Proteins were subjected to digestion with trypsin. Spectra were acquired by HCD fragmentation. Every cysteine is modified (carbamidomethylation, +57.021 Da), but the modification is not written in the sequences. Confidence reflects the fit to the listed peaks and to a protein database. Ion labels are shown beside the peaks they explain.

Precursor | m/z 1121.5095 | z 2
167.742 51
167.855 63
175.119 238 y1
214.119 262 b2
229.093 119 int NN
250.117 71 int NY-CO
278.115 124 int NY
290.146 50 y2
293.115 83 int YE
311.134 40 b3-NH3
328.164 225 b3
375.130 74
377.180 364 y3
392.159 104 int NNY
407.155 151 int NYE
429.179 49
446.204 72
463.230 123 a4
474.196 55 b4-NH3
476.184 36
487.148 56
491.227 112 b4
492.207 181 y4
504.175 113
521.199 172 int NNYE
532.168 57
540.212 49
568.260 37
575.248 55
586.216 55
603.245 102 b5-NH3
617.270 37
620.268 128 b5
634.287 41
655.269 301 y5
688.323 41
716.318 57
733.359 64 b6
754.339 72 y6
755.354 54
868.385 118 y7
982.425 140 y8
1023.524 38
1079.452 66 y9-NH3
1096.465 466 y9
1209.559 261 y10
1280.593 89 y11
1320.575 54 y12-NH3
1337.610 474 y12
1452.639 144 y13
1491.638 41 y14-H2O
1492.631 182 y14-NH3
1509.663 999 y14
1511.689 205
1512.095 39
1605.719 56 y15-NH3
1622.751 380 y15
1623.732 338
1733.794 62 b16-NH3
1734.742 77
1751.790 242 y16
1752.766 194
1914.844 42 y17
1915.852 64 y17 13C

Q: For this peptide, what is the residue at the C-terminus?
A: It is arginine (R).

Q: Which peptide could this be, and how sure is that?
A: VNNYEIGDGAINNNVYDSDR [99%]

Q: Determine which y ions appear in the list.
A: y1, y2, y3, y4, y5, y6, y7, y8, y9, y10, y11, y12, y13, y14, y15, y16 and y17.

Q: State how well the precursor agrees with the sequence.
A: Theoretical m/z 1121.5040; mass error +4.9 ppm.